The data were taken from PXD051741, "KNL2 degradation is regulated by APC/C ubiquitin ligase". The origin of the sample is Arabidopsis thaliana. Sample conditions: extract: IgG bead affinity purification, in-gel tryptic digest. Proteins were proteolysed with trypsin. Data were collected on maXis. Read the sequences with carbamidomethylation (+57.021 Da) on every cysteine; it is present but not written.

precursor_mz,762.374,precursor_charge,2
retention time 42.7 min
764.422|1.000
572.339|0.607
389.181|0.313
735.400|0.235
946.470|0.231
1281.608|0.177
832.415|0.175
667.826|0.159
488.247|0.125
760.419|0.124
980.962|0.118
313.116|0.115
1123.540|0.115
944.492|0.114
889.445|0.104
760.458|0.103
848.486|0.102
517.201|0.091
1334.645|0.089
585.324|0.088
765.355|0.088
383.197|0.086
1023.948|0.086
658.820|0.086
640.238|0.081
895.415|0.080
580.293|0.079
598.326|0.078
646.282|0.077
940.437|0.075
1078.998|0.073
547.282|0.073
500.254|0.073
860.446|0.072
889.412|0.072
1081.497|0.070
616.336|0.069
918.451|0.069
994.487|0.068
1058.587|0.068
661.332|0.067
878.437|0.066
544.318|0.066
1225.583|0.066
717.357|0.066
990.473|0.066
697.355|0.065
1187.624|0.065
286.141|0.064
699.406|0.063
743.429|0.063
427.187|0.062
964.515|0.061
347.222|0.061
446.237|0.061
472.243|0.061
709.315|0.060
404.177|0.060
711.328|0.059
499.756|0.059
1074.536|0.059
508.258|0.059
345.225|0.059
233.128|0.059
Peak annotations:
mz,ion
347.222,y3
572.339,y5
735.400,y6
848.486,y7
1123.540,y9
1281.608,y11
389.181,YPQ internal
Candidates:
1. ELGTCDLYPQSLK [99%]
Molecular formula: C66H106N16O23S | Calculated mass: 1522.7337 Da | Matched intensity: 22% | Cleavages seen: 6 of 12